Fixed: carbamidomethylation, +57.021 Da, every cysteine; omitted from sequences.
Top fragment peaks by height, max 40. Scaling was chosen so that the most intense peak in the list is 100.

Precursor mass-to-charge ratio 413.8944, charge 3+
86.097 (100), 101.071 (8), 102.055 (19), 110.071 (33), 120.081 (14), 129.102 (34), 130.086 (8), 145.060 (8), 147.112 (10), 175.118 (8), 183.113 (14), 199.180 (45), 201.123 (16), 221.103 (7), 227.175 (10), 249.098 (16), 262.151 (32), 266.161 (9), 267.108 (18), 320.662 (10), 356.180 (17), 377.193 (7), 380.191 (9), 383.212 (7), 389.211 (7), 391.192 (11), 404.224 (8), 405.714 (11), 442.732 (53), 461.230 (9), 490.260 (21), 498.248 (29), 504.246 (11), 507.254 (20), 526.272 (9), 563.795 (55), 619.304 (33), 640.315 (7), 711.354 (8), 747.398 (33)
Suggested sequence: LLEHKEVESR (firm)
Monoisotopic mass: 1238.6619 Da
Mass error: -0.4 ppm
Explained intensity: 70%
Source protein: AAA+ ATPase domain-containing protein (100117671, A0A7M7IML9)
Protein positions: 20-29
Taxon: Nasonia vitripennis
Observed mass: 1238.661 Da
Residues the ladder does not order: none
Explained peaks: 86.097 immonium L/I, 563.795 y9^2+, 442.732 y7^2+, 199.180 a2, 619.304 y5, 747.398 y6, 110.071 immonium H, 262.151 y2, 498.248 y8-H2O^2+, 490.260 y4, 507.254 y8^2+, 102.055 immonium E, 267.108 internal-EH, 249.098 internal-EH-H2O, 391.192 y3, 227.175 b2, 266.161 internal-HK, 380.191 internal-LEH, 175.118 y1

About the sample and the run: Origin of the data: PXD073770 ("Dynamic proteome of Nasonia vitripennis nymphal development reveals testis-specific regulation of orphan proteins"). Species sampled: Nasonia vitripennis. Enzyme used for proteolysis: trypsin. The instrument used was Q Exactive HF.